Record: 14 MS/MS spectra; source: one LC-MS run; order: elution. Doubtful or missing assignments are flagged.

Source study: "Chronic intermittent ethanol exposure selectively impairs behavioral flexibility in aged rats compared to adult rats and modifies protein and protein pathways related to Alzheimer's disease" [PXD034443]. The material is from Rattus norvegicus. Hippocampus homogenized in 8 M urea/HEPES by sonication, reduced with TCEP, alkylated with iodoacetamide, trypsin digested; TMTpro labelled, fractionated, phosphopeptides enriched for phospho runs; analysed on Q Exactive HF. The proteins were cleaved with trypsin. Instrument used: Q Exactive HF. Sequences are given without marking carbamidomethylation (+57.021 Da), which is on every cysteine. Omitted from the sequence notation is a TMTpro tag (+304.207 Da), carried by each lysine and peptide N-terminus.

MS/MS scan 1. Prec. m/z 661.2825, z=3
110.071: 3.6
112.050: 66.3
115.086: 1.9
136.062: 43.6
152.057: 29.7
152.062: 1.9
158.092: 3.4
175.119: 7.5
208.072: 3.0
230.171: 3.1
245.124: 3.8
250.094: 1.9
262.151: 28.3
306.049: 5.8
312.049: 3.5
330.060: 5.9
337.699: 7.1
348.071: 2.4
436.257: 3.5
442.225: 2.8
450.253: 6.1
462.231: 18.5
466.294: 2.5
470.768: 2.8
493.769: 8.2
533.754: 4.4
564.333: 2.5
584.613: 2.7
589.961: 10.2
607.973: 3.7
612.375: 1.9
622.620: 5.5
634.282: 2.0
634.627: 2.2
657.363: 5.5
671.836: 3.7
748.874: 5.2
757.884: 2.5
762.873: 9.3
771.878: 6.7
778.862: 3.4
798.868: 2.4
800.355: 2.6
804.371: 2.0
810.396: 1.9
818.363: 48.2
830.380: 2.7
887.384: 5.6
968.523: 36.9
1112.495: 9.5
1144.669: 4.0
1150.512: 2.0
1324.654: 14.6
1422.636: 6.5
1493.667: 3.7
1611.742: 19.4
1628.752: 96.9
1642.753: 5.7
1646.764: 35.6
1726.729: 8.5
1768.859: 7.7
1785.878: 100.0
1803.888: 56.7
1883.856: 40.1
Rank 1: S[Phospho]GSRPQS[Phospho]PSGDAESR (prob. 70%); alternatively SGS[Phospho]RPQS[Phospho]PSGDAESR (prob. 30%)
The site of the modification is ambiguous.
From protein: Kelch repeat and BTB domain containing 11 (Kbtbd11, D4A5J1)
Residues: 314-328
Peak annotations for the first candidate: 158.09 y1-NH3, 175.12 y1, 245.12 y2-NH3, 262.15 y2, 337.70 b4-H3PO4++, 450.25 b6-H3PO4++, 462.23 y4, 533.75 b7-H3PO4++, 634.28 y6, 800.36 y8-H2O, 818.36 y8, 887.38 y9-H3PO4, 1112.50 y11-H3PO4, 1422.64 b11-H3PO4, 1493.67 b12-H3PO4

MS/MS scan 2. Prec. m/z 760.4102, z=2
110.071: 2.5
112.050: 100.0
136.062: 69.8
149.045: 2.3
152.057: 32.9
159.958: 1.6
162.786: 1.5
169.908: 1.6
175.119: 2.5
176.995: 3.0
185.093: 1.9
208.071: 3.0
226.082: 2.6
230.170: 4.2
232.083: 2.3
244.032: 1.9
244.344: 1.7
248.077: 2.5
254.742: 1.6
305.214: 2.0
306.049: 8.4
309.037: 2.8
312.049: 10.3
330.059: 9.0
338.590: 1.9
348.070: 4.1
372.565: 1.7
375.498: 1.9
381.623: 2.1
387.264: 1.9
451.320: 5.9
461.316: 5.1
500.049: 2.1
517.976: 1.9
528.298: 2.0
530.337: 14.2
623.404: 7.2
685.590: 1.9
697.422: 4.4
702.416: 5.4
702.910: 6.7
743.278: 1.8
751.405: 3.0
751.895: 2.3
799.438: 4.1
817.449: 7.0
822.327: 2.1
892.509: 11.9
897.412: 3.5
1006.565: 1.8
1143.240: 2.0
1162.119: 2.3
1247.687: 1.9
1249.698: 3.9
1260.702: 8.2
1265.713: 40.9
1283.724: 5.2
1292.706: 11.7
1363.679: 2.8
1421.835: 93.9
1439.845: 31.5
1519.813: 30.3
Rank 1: RS[Phospho]PGDTAK (prob. 90%)
Precursor mass error: +0.4 ppm
Matched intensity: 15%
Bond coverage: 4 of 7
Stretches of unproven order: P3-D5, T6-A7
Peak annotations: 305.21 tag ion, 451.32 y1, 461.32 b1, 530.34 b2-H3PO4, 623.40 y3, 751.41 p-H2O++, 751.90 p-NH3++, 799.44 b5-H3PO4, 892.51 y6, 897.41 b5, 1519.81 p

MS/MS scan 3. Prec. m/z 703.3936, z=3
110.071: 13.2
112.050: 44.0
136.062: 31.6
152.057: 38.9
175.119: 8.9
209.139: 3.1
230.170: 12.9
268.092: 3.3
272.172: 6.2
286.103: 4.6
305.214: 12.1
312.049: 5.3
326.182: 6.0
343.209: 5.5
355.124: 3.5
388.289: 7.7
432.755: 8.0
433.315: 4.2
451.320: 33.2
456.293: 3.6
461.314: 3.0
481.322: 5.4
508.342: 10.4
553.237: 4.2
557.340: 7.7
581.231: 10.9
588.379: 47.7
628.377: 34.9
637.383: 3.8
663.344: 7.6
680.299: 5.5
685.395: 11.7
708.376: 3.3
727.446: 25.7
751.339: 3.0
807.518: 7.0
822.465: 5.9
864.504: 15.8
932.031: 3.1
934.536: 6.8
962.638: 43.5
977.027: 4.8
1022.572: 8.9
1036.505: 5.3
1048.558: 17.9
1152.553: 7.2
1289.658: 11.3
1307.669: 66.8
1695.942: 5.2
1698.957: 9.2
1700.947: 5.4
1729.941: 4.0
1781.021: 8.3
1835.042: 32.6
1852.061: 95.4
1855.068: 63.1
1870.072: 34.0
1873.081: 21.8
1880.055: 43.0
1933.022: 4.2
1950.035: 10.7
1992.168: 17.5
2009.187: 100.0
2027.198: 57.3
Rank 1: RKS[Phospho]PENAEGK (prob. 90%)
Precursor mass error: -0.9 ppm
Matched intensity: 12%
Bond coverage: 6 of 9
From protein: High mobility group nucleosome-binding domain-containing protein 3 (Hmgn3, Q66H40)
Residues: 4-13
Stretches of unproven order: K2-S3, P4-E5, N6-A7
Peak annotations: 305.21 tag ion, 433.32 a1, 451.32 y1, 461.31 b1, 508.34 y2, 637.38 y3, 822.47 y5, 962.64 b3-H3PO4, 1048.56 y7

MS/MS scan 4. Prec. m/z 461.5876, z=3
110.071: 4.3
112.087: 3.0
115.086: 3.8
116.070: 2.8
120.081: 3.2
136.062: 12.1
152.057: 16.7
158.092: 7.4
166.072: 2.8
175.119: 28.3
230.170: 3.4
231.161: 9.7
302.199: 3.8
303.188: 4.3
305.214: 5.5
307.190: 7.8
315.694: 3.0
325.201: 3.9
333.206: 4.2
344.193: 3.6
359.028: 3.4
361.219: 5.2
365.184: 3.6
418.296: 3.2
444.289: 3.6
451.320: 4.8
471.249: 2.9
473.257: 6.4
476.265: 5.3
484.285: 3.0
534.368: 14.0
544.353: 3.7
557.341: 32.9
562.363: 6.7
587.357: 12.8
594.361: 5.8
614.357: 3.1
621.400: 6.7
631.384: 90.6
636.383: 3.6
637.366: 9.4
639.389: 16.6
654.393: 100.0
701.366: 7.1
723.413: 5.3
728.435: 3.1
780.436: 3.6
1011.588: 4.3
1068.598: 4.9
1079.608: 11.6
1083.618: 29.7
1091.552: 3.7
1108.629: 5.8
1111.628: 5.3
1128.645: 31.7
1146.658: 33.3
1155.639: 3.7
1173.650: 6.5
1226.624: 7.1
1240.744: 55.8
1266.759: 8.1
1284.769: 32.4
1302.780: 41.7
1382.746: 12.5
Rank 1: RTS[Phospho]PPVSVR (prob. 99%)
Precursor mass error: +0.4 ppm
Matched intensity: 46%
Bond coverage: 6 of 8
From protein: Syntaphilin (Snph, B5DF41)
Residues: 18-26
Stretches of unproven order: P5-V6, S7-V8
Peak annotations: 112.09 R-NH3 immonium, 158.09 y1-NH3, 175.12 y1, 231.16 b1++, 305.21 tag ion, 344.19 y3-NH3, 361.22 y3, 365.18 b3++, 534.37 a2, 544.35 b2-H2O, 557.34 y5, 562.36 b2, 631.38 b3-H3PO4, 636.38 y6-H2O, 637.37 y6-NH3, 654.39 y6, 701.37 a3, 723.41 y7-H3PO4, 728.44 b4-H3PO4, 1011.59 b7-H3PO4, 1091.55 b7-H2O, 1382.75 p

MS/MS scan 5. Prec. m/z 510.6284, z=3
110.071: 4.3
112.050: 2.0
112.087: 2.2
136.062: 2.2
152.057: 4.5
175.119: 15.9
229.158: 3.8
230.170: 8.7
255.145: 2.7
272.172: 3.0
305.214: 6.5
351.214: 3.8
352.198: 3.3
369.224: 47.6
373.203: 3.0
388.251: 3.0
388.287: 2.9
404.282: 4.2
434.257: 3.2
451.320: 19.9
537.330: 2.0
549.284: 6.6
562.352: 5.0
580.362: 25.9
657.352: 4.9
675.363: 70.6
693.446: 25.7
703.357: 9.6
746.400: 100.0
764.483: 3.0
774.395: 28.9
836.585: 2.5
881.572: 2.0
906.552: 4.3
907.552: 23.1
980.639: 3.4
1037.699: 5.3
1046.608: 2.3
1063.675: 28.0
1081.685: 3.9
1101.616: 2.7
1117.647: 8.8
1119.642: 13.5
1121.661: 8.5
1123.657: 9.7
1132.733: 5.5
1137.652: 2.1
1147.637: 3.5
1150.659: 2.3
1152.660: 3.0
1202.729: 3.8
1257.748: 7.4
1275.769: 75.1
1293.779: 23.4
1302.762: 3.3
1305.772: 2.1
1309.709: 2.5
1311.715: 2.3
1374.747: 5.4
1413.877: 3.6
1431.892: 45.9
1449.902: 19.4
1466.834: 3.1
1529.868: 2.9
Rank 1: VKSGT[Phospho]PPR (prob. 70%); alternatively VKS[Phospho]GTPPR (prob. 15%)
The site of the modification is ambiguous.
From protein: Serine/arginine repetitive matrix 2 (Srrm2, A0A8I6A2Y2)
Residues: 818-825
Peak annotations for the first candidate: 112.09 R-NH3 immonium, 175.12 y1, 255.15 y2-NH3, 272.17 y2, 305.21 tag ion, 351.21 y3-H2O, 352.20 y3-NH3, 369.22 y3, 404.28 b1, 836.59 b2, 980.64 b4, 1063.68 b5-H3PO4, 1529.87 p

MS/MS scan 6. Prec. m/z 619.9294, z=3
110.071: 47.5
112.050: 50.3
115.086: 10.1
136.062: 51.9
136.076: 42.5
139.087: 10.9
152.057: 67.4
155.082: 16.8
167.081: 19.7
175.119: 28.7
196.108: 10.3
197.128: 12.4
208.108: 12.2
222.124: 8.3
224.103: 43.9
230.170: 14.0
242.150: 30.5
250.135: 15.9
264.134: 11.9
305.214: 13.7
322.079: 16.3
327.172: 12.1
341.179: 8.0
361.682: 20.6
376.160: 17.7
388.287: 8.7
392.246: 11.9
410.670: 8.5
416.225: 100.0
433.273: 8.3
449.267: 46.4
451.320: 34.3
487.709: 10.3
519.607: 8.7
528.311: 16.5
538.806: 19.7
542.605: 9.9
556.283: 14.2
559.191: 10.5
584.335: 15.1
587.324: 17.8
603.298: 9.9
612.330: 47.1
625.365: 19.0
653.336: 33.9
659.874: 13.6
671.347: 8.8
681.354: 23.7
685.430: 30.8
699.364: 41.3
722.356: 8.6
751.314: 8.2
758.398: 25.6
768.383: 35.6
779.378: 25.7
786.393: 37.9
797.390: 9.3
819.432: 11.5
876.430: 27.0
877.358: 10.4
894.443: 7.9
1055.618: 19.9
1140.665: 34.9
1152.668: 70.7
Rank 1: SGYSSPGS[Phospho]PGT[Phospho]PGSR (prob. 95%); alternatively SGYSS[Phospho]PGSPGT[Phospho]PGSR (prob. 5%)
The site of the modification is ambiguous.
Precursor mass error: -0.2 ppm
Matched intensity: 41%
Bond coverage: 8 of 14
Stretches of unproven order: P6-S8, P9-T11, P12-S14
Peak annotations for the first candidate: 136.08 Y immonium, 175.12 y1, 250.14 y5-H3PO4++, 305.21 tag ion, 322.08 internal-PGS[Phospho], 327.17 y7-H3PO4++, 376.16 y7++, 392.25 b1, 410.67 y8-H3PO4++, 416.23 y4, 449.27 b2, 487.71 y10-H3PO4++, 556.28 y6-H3PO4, 584.34 a3, 612.33 b3, 653.34 y7-H3PO4, 681.35 b4-H2O, 699.36 b4, 751.31 y7, 758.40 a5, 768.38 b5-H2O, 786.39 b5, 877.36 y9-H3PO4

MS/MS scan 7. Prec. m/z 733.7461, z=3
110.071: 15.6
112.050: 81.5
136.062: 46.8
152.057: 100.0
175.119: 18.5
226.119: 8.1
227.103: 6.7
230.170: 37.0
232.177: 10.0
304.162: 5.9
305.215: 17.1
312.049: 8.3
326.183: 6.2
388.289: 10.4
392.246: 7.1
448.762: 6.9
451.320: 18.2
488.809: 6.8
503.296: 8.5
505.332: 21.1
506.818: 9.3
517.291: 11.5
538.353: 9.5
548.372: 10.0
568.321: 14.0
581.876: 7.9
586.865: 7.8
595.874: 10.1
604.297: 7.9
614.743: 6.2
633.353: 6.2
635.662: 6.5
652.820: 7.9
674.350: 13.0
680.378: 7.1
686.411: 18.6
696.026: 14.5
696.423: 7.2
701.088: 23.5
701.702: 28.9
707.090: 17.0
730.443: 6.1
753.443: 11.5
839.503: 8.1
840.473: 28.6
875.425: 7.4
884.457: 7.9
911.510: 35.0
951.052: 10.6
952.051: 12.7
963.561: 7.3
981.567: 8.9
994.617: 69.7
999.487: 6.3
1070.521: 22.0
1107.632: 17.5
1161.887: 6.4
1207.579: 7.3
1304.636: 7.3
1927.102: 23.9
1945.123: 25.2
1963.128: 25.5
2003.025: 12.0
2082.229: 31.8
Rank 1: SKTS[Phospho]PVASGSASK (prob. 90%); alternatively SKT[Phospho]SPVASGSASK (prob. 5%)
The site of the modification is ambiguous.
Precursor mass error: +1.6 ppm
Matched intensity: 24%
Bond coverage: 8 of 12
From protein: Centrosomal protein 170 (Cep170, A0A0G2K315)
Residues: 1128-1140
Stretches of unproven order: K2-S4, P5-V6, S10-A11
Peak annotations for the first candidate: 305.22 tag ion, 392.25 b1, 451.32 y1, 538.35 y2, 595.87 b6-H3PO4++, 680.38 b7++, 696.42 y4, 701.09 p-H3PO4+++, 753.44 y5, 840.47 y6, 911.51 y7, 994.62 b4-H3PO4, 1107.63 y9

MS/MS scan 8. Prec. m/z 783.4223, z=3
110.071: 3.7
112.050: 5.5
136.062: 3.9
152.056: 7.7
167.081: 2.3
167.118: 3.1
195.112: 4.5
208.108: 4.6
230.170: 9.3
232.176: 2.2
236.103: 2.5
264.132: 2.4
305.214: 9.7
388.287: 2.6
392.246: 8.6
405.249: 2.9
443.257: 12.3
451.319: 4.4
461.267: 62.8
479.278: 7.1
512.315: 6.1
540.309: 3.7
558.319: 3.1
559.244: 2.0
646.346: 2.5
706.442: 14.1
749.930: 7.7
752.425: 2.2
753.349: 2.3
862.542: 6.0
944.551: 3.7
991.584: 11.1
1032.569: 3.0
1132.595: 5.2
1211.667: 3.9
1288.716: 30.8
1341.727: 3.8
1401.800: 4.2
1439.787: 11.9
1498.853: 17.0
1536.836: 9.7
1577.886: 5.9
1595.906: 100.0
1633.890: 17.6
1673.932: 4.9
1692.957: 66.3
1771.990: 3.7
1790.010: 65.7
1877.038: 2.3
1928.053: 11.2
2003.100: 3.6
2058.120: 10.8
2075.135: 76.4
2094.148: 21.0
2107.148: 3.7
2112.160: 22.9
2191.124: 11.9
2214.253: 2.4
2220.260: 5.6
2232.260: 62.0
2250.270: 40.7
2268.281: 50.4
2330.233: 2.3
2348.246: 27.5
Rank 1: SS[Phospho]PPPPLPAEERPGTK (prob. 98%)
Precursor mass error: +0.7 ppm
Matched intensity: 50%
Bond coverage: 11 of 15
From protein: Protein capicua homolog (Cic, A0A8I6APH0)
Residues: 2147-2162
Stretches of unproven order: P8-E10, P13-T15
Peak annotations: 167.12 internal-PP-CO, 195.11 internal-PP, 305.21 tag ion, 392.25 b1, 405.25 internal-PPPL, 451.32 y1, 461.27 b2-H3PO4, 558.32 b3-H3PO4, 559.24 b2, 706.44 y4, 749.93 y11++, 752.43 b5-H3PO4, 753.35 b4, 862.54 y5, 991.58 y6, 1288.72 y9, 1401.80 y10, 1498.85 y11, 1577.89 y12-H2O, 1595.91 y12, 1692.96 y13, 1771.99 y14-H2O, 1790.01 y14, 2348.25 p

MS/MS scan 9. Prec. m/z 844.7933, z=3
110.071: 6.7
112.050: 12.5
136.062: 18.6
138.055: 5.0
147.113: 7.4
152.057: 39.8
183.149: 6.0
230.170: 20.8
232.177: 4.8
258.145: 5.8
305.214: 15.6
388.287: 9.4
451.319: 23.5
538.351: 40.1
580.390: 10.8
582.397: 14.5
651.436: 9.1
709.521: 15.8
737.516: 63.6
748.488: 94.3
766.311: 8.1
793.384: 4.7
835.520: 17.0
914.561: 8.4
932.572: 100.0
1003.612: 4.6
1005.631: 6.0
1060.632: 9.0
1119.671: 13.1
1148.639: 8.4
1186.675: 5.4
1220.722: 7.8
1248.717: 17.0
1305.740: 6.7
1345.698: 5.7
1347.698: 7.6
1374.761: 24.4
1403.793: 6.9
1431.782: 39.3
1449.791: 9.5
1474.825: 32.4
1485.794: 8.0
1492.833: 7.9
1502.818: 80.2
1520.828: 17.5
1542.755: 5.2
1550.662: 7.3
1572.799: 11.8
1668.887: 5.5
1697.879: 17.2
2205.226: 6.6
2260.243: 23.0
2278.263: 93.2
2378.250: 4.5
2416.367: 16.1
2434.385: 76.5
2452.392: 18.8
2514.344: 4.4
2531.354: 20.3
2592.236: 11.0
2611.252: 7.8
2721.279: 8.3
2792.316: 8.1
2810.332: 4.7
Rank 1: KPGNNEGS[Phospho]GAPSPLSK (prob. 99%)
Precursor mass error: +0.6 ppm
Matched intensity: 49%
Bond coverage: 13 of 15
From protein: Clathrin coat assembly protein AP180 (Snap91, Q05140)
Residues: 289-304
Stretches of unproven order: P2-N4
Peak annotations: 305.21 tag ion, 451.32 y1, 538.35 y2, 651.44 y3, 709.52 a1, 737.52 b1, 748.49 y4, 835.52 y5, 914.56 y6-H2O, 932.57 y6, 1003.61 y7, 1005.63 b4, 1060.63 y8, 1119.67 b5, 1186.68 y10-H3PO4, 1220.72 a6, 1248.72 b6, 1305.74 b7, 1374.76 b8-H3PO4, 1431.78 b9-H3PO4, 1502.82 b10-H3PO4

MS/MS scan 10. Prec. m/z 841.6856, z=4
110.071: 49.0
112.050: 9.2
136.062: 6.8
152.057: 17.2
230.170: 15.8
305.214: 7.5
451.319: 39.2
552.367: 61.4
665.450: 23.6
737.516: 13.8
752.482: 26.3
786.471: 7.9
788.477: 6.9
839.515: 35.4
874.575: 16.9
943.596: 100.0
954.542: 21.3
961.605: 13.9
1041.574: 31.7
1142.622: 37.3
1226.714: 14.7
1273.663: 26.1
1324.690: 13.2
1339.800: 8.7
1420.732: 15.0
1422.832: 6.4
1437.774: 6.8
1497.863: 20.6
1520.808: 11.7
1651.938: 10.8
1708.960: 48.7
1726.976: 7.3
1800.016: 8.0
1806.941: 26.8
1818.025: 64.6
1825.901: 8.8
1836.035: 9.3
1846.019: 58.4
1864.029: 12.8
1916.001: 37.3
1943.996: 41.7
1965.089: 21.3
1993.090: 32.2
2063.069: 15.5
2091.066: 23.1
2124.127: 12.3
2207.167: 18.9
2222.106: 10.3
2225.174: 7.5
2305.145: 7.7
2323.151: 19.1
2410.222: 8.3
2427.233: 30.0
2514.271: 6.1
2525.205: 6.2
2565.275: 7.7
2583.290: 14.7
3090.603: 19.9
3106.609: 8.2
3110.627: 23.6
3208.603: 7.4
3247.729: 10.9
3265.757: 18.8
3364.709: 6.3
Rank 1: KHS[Phospho]PGEITGPGGHFMTSDSSLTK (prob. 99%)
Precursor mass error: -0.6 ppm
Matched intensity: 74%
Bond coverage: 17 of 22
Stretches of unproven order: P4-E6, G9-G12
Peak annotations: 110.07 H immonium, 305.21 tag ion, 451.32 y1, 552.37 y2, 665.45 y3, 737.52 b1, 752.48 y4, 839.52 y5, 874.58 b2, 943.60 b3-H3PO4, 954.54 y6, 1041.57 b3, 1142.62 y8, 1226.71 b6-H3PO4, 1273.66 y9, 1324.69 b6, 1339.80 b7-H3PO4, 1420.73 y10, 1437.77 b7, 1497.86 b9-H3PO4, 1520.81 b8-H2O, 1651.94 b11-H3PO4, 1708.96 b12-H3PO4, 1806.94 b12, 1825.90 y15, 1846.02 b13-H3PO4, 1916.00 a13, 1944.00 b13, 1993.09 b14-H3PO4, 2063.07 a14, 2091.07 b14, 2124.13 b15-H3PO4, 2222.11 b15, 2225.17 b16-H3PO4, 2305.15 b16-H2O, 2323.15 b16, 2427.23 b18-H3PO4, 2514.27 b19-H3PO4, 2525.21 b18

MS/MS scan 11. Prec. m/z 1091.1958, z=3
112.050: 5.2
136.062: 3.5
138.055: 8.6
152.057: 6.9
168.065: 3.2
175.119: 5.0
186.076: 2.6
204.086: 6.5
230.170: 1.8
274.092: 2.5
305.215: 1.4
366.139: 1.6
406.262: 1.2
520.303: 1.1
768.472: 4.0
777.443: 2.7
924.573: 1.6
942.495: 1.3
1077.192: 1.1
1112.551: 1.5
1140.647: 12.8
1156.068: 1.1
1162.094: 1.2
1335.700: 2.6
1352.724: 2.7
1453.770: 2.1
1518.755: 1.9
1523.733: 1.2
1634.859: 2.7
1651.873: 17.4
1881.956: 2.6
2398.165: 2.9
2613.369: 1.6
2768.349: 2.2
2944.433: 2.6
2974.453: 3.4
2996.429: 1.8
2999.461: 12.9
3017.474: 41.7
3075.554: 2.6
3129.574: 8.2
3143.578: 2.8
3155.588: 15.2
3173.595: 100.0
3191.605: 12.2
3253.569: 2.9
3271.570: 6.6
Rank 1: TNSGIS[Phospho]SASGGSTEPTTPDSERPAQALLR (prob. 40%); alternatively TNSGISS[Phospho]ASGGSTEPTTPDSERPAQALLR (prob. 25%); alternatively TNSGISSAS[Phospho]GGSTEPTTPDSERPAQALLR (prob. 10%); alternatively TNSGISSASGGS[Phospho]TEPTTPDSERPAQALLR (prob. 10%)
The site of the modification is ambiguous.
Peak annotations for the first candidate: 175.12 y1, 305.22 tag ion, 406.26 b1, 520.30 b2, 768.47 y7, 777.44 b5, 924.57 y8, 1112.55 y22-NH3++, 1140.65 y10, 1156.07 y23-NH3++, 1335.70 y12-NH3, 1352.72 y12, 1453.77 y13, 1634.86 y15-NH3, 1651.87 y15, 1881.96 y17, 2768.35 y28-H3PO4, 2999.46 b28-H3PO4, 3271.57 p

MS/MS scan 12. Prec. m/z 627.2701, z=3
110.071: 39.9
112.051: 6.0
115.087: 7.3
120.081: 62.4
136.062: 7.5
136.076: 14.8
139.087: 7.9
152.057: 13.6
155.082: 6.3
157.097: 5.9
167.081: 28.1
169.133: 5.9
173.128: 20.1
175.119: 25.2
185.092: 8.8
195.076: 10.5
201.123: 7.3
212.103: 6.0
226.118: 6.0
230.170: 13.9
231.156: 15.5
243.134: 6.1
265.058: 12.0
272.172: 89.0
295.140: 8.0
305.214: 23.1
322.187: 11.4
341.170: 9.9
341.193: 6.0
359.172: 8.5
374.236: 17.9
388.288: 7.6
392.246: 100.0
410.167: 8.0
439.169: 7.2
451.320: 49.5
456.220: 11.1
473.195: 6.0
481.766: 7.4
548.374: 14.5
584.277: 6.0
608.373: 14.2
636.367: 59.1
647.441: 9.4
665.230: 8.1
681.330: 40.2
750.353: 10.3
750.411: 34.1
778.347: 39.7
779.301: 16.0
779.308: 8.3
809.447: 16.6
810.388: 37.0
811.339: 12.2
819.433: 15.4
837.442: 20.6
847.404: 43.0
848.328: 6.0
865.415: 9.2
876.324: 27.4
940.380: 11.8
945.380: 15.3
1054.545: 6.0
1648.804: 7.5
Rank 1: SPFNSPS[Phospho]PQDS[Phospho]PR (prob. 98%)
Precursor mass error: +0.5 ppm
Matched intensity: 55%
Bond coverage: 8 of 12
From protein: Nuclear factor 1 (Nfic, A0A8I5Y8C6)
Residues: 405-417
Stretches of unproven order: P2-F3, P6-S7, P8-D10
Peak annotations: 120.08 F immonium, 157.10 internal-SP-CO, 167.08 internal-SP-H2O, 175.12 y1, 185.09 internal-SP, 226.12 internal-PQ, 265.06 internal-PS[Phospho], 272.17 y2, 305.21 tag ion, 341.17 y6-H3PO4++, 341.19 y3-H3PO4, 359.17 internal-PFN, 392.25 b1, 439.17 y3, 456.22 y4-H3PO4, 473.20 y8-H3PO4++, 584.28 y5-H3PO4, 608.37 a3, 636.37 b3, 665.23 y5-NH3, 681.33 y6-H3PO4, 750.41 b4, 779.31 y6, 809.45 a5, 819.43 b5-H2O, 837.44 b5, 848.33 y7-H3PO4, 945.38 y8-H3PO4

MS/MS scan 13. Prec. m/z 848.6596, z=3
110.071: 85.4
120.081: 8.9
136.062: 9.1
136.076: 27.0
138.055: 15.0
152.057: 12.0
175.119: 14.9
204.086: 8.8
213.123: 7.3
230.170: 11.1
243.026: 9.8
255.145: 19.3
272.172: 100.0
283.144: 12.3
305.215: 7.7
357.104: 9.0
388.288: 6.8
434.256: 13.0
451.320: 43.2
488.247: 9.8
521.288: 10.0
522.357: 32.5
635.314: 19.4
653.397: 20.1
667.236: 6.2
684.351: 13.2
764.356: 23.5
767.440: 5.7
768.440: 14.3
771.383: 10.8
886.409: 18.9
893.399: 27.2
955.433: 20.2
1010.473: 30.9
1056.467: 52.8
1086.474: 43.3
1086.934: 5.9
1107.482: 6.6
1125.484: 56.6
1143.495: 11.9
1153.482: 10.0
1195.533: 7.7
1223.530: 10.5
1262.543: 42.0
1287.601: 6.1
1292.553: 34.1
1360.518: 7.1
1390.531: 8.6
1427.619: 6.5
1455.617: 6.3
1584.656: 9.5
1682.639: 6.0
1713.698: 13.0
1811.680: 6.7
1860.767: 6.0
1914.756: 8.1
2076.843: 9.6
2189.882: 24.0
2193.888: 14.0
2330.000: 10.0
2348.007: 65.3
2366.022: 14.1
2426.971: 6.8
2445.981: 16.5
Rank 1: ESYSDS[Phospho]MHS[Phospho]YEEFSEPR (prob. 99%)
Precursor mass error: +0.3 ppm
Matched intensity: 55%
Bond coverage: 13 of 16
From protein: Protein unc-13 homolog A (Unc13a, Q62768)
Residues: 236-252
Stretches of unproven order: S6-M7, H8-S9, S14-E15
Peak annotations: 110.07 H immonium, 120.08 F immonium, 136.08 Y immonium, 175.12 y1, 255.15 y2-NH3, 272.17 y2, 305.22 tag ion, 434.26 b1, 488.25 y4, 521.29 b2, 635.31 y5, 684.35 b3, 764.36 y6, 771.38 b4, 886.41 b5, 893.40 y7, 955.43 b6-H3PO4, 1056.47 y8, 1086.47 b7-H3PO4, 1125.48 y9-H3PO4, 1223.53 b8-H3PO4, 1262.54 y10-H3PO4, 1360.52 y10, 1390.53 b9-H3PO4, 1682.64 b11-H3PO4, 1811.68 b12-H3PO4

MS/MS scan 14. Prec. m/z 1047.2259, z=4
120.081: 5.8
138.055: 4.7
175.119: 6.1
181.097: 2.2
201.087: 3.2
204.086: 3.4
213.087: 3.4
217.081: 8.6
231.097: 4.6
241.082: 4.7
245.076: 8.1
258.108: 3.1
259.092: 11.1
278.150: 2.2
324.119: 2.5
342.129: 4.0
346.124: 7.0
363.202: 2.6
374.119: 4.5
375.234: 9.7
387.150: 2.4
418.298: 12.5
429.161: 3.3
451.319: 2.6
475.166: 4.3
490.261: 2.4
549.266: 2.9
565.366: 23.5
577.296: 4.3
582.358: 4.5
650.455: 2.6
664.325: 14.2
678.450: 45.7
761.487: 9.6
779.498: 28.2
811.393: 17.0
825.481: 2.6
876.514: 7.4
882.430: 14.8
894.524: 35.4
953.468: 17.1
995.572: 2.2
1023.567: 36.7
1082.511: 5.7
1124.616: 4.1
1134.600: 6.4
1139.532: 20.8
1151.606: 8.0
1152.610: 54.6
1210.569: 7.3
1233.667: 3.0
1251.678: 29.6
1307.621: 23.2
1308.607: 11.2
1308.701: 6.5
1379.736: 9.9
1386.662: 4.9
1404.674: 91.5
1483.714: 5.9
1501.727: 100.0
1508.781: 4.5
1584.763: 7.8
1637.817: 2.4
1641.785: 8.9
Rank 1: LFITDEEVGAEETETDTFDGT[Phospho]PPPAGEAAFSSDSLR (prob. 90%)
Precursor mass error: -1.3 ppm
Matched intensity: 94%
Bond coverage: 26 of 35
From protein: Potassium voltage-gated channel subfamily Q member 5 (Kcnq5, F1LY25)
Residues: 888-923
Stretches of unproven order: T13-T21, S34-L35
Peak annotations: 120.08 F immonium, 175.12 y1, 201.09 internal-AE, 213.09 internal-ET-H2O, 217.08 internal-TD, 231.10 internal-ET, 241.08 internal-EE-H2O, 245.08 internal-DE, 258.11 internal-GAE, 259.09 internal-EE, 346.12 internal-TDE, 363.20 internal-PPPA, 374.12 internal-DEE, 375.23 y3, 387.15 internal-GAEE, 418.30 b1, 475.17 internal-TDEE, 490.26 y4, 549.27 internal-PPPAGE, 565.37 b2, 577.30 y5, 650.46 a3, 664.33 y6, 678.45 b3, 761.49 b4-H2O, 779.50 b4, 811.39 y7, 876.51 b5-H2O, 882.43 y8, 894.52 b5, 953.47 y9, 995.57 a6, 1023.57 b6, 1082.51 y10, 1124.62 a7, 1134.60 b7-H2O, 1139.53 y11, 1152.61 b7, 1210.57 y12, 1233.67 b8-H2O, 1251.68 b8, 1307.62 y13, 1308.70 b9, 1379.74 b10, 1386.66 y14-H2O, 1404.67 y14, 1483.71 y15-H2O, 1501.73 y15, 1508.78 b11, 1584.76 y16-H3PO4, 1637.82 b12, 1641.79 y17-H3PO4